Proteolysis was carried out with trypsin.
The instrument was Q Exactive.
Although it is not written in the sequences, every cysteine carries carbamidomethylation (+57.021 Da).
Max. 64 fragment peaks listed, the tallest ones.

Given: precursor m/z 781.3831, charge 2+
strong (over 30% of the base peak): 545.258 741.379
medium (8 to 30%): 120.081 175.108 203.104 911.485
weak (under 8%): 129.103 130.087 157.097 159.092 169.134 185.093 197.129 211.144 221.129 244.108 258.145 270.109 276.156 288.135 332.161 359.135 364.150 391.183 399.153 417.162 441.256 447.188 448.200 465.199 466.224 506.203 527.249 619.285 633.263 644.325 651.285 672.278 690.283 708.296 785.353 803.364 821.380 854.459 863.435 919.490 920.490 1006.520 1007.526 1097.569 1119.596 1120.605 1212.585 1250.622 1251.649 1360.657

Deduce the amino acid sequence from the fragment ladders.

Precursor neutral mass is 1560.752 Da (m/z 781.3831, charge state 2+).

y fragments, read from the C-terminus, starting with one water and one proton (19.018):
y2 276.156: +257.138 = possibly E + K, or R + T
y3 391.183: +115.027 = D
y4 448.200: +57.017 = G
y5 545.258: +97.058 = P
y6 644.325: +99.067 = V
y7 741.379: +97.054 = P
y8 854.459: +113.080 = L/I
y9 911.485: +57.026 = G
y10 1097.569: +186.084 = W
y11 1212.585: +115.016 = D
Final y -> MH+: 349.17 = a gap, left open

b-ion ladder, read starting at the N-terminus, from a single proton (1.007):
b2 203.104: +202.097 = possibly A + M, or T + T
b4 465.199: +262.095 = possibly D + F, or M + M
b5 651.285: +186.086 = W
b6 708.296: +57.011 = G
b7 821.380: +113.084 = L/I

Between the cleavages of b 203.104 and y 1212.585, by the precursor mass: 147.08 = F

That gives {202.097}FDWGLPVPGD{257.138}; these steps do not settle the rest. Mass does not tell L from I, so L stands for either.

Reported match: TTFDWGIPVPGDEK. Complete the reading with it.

TT weighs 202.095, for the gap of 202.097.
EK weighs 257.138, for the gap of 257.138.
Whole peptide: calculated 1560.746 Da, measured 1560.752.

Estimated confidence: high
Marked peaks:
120.081,immonium F
129.103,y1-H2O+
130.087,y1-NH3+
159.092,immonium W
169.134,internal PV-CO
175.108,a2+
185.093,b2-H2O+
197.129,internal PV
203.104,b2+
244.108,internal WG
258.145,y2-H2O+
270.109,internal PGD
276.156,y2+
332.161,b3-H2O+
359.135,internal DWG
364.150,internal TFD
391.183,y3+
399.153,internal PGDE
447.188,b4-H2O+
448.200,y4+
465.199,b4+
506.203,internal FDWG
527.249,y5-H2O+
545.258,y5+
633.263,b5-H2O+
644.325,y6+
651.285,b5+
690.283,b6-H2O+
708.296,b6+
741.379,y7+
803.364,b7-H2O+
821.380,b7+
854.459,y8+
911.485,y9+
1097.569,y10+
1212.585,y11+
Likely co-fragmented peptide: LPVMISGTITDLSGR (2+, m/z 780.43): b2+ 211.144, b4+ 441.256, y9+ 919.490, y10+ 1006.520, y11+ 1119.596